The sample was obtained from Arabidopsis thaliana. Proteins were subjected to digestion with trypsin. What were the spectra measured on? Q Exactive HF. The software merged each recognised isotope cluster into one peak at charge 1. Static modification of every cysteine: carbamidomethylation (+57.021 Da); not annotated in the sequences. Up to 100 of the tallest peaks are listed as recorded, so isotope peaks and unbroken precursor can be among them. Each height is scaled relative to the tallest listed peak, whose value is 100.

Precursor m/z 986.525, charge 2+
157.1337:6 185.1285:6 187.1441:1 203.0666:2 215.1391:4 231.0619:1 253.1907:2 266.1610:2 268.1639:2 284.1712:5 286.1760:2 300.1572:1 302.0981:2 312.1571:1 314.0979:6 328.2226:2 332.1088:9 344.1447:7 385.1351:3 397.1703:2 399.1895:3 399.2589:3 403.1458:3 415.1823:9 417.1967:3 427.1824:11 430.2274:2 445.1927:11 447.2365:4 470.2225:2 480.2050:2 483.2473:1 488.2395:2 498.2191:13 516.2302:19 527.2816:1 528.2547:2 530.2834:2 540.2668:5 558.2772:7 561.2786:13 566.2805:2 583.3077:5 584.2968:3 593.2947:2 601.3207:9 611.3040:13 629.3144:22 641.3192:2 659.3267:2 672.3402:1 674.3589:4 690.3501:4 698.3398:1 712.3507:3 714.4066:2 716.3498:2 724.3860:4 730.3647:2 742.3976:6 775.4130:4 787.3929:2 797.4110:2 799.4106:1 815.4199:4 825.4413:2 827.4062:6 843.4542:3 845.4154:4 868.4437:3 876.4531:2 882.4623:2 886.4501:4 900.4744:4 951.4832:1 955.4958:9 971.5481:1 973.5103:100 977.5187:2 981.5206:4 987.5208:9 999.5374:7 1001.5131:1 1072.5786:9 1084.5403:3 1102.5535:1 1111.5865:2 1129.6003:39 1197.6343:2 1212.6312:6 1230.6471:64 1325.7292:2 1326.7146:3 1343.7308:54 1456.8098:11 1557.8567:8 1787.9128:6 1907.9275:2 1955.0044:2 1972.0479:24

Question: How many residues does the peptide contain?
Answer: It has 18 residues.

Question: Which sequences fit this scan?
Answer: ALN(deam)DTIITGVPTTINYHK, probability 0.99

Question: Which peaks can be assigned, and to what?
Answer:
  157.1337 a2
  185.1285 b2
  187.1441 internal TI-CO
  203.0666 internal N(deam)D-CO
  215.1391 internal TI
  231.0619 internal N(deam)D
  266.1610 y2-H2O
  284.1712 y2
  300.1572 b3
  314.0979 internal N(deam)DT-H2O
  328.2226 internal TII
  332.1088 internal N(deam)DT
  344.1447 internal LN(deam)D
  397.1703 b4-H2O
  415.1823 b4
  430.2274 internal TTIN
  445.1927 internal LN(deam)DT
  447.2365 y3
  498.2191 b5-H2O
  516.2302 b5
  527.2816 internal PTTIN
  528.2547 internal INYH
  561.2786 y4
  601.3207 a6
  611.3040 b6-H2O
  629.3144 b6
  674.3589 y5
  690.3501 internal PTTINY
  714.4066 a7
  724.3860 b7-H2O
  742.3976 b7
  775.4130 y6
  825.4413 b8-H2O
  843.4542 b8
  876.4531 y7
  882.4623 b9-H2O
  900.4744 b9
  955.4958 y8-H2O
  973.5103 y8
  977.5187 prec-H2O 2+
  981.5206 b10-H2O
  999.5374 b10
  1072.5786 y9
  1111.5865 y10-H2O
  1129.6003 y10
  1197.6343 b12
  1212.6312 y11-H2O
  1230.6471 y11
  1325.7292 y12-H2O
  1326.7146 y12-NH3
  1343.7308 y12
  1456.8098 y13
  1557.8567 y14
  1787.9128 y16
  1972.0479 prec

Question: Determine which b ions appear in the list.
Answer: b2, b3, b4, b5, b6, b7, b8, b9, b10 and b12.

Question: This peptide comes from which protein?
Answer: Biotin carboxylase, chloroplastic (CAC2, O04983), residues 478 to 495 (shared; other genes: 4).

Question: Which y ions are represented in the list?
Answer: y2, y3, y4, y5, y6, y7, y8, y9, y10, y11, y12, y13, y14 and y16.

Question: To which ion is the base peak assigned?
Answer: m/z 973.5103: y8, the last 8 residues (PTTINYHK), charge 1+.